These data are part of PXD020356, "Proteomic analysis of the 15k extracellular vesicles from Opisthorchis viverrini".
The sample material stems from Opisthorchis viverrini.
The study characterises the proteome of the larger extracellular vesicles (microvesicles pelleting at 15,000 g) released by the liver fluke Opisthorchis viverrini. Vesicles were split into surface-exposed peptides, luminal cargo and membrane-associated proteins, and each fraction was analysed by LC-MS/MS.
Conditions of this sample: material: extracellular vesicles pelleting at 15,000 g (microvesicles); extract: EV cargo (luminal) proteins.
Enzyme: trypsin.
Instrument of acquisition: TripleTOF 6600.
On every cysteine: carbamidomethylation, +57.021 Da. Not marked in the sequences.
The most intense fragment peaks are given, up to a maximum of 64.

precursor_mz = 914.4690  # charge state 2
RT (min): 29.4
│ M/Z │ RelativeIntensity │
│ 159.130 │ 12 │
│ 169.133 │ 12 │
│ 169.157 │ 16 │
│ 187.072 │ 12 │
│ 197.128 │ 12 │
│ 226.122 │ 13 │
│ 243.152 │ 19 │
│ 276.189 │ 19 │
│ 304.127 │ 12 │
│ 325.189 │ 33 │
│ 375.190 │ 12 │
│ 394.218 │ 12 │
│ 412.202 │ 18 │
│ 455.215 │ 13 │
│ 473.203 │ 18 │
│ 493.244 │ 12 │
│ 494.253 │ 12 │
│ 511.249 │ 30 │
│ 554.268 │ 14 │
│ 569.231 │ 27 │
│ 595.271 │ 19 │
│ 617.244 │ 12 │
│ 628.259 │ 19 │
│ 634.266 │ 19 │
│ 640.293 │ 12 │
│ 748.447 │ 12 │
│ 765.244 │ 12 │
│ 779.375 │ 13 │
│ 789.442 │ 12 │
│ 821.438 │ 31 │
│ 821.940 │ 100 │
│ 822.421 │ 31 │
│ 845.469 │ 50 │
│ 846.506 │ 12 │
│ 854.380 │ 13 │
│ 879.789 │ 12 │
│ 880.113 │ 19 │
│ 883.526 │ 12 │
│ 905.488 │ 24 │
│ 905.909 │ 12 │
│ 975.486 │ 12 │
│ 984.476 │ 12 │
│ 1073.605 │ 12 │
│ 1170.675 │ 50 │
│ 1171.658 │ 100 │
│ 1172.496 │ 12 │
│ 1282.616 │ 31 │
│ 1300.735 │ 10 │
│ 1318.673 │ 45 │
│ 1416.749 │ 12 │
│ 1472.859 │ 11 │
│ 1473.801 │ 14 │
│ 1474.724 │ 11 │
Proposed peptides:
1. DAPAGVM(ox)PVEPLPYLSR (prob. 0.90)
Modified residues: oxidation on M7 | Formula: C82H130N20O25S | Calculated monoisotopic mass: 1826.9237 Da | Matched intensity: 14% | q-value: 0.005 | Neutral mass: 1826.923 Da | Order taken from the database: D1-A2, P3-A4, M7-P8, V9-P11, L12-R17
Peak identities:
748.45  y6
1073.61  y9
1416.75  y12
1473.80  y13
821.44  y15++
187.07  b2
511.25  b6
789.44  y15-CH4SO++
493.24  b6-H2O